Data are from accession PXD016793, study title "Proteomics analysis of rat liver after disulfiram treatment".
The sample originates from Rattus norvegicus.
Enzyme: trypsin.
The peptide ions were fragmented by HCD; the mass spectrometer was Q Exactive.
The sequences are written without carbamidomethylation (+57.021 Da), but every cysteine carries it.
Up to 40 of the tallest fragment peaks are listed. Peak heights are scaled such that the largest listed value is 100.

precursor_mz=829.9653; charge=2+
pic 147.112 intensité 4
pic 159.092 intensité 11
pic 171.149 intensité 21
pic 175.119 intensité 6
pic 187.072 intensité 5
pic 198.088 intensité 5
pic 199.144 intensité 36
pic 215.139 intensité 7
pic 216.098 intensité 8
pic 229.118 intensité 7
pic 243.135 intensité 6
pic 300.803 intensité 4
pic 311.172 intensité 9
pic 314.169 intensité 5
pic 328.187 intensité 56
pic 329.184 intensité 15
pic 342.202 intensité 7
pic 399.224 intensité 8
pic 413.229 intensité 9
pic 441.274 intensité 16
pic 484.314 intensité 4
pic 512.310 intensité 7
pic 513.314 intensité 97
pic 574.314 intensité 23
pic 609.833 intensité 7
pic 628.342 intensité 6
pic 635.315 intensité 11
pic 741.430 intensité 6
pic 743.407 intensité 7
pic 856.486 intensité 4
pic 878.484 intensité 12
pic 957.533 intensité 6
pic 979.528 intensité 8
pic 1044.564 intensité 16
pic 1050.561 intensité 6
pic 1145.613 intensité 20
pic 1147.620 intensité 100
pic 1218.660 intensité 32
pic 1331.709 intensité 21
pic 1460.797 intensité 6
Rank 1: VVEIAPATHLDPQLR
How sure: 99%
PTMs: none; Error: +0.5 ppm; Share of listed intensity explained: 76%; Backbone bonds with an ion: 11 of 14; Protein match: Pyruvate carboxylase, mitochondrial (Pc, P52873); Protein positions: 274-288; Stretches of unproven order: P12-L14
Labelled peaks:
pic 147.112 intensité 4 <?>
pic 159.092 intensité 11 <?>
pic 171.149 intensité 21 <a2>
pic 175.119 intensité 6 <y1>
pic 187.072 intensité 5 <?>
pic 198.088 intensité 5 <?>
pic 199.144 intensité 36 <b2>
pic 215.139 intensité 7 <internal EI-CO>
pic 216.098 intensité 8 <?>
pic 229.118 intensité 7 <internal VE>
pic 243.135 intensité 6 <internal EI>
pic 300.803 intensité 4 <?>
pic 311.172 intensité 9 <?>
pic 314.169 intensité 5 <internal EIA>
pic 328.187 intensité 56 <b3>
pic 329.184 intensité 15 <?>
pic 342.202 intensité 7 <internal VEI>
pic 399.224 intensité 8 <?>
pic 413.229 intensité 9 <?>
pic 441.274 intensité 16 <b4>
pic 484.314 intensité 4 <a5>
pic 512.310 intensité 7 <b5>
pic 513.314 intensité 97 <y4>
pic 574.314 intensité 23 <y10++>
pic 609.833 intensité 7 <y11++>
pic 628.342 intensité 6 <y5>
pic 635.315 intensité 11 <internal PATHLD>
pic 741.430 intensité 6 <y6>
pic 743.407 intensité 7 <?>
pic 856.486 intensité 4 <?>
pic 878.484 intensité 12 <y7>
pic 957.533 intensité 6 <?>
pic 979.528 intensité 8 <y8>
pic 1044.564 intensité 16 <?>
pic 1050.561 intensité 6 <y9>
pic 1145.613 intensité 20 <?>
pic 1147.620 intensité 100 <y10>
pic 1218.660 intensité 32 <y11>
pic 1331.709 intensité 21 <?>
pic 1460.797 intensité 6 <y13>
Further peaks fit a co-eluting peptide: QSIWTSTISSHLATK (2+), giving y1 147.112, b2 216.098, b3 329.184, y7 743.407, y8 856.486, y9 957.533, y10 1044.564, y11 1145.613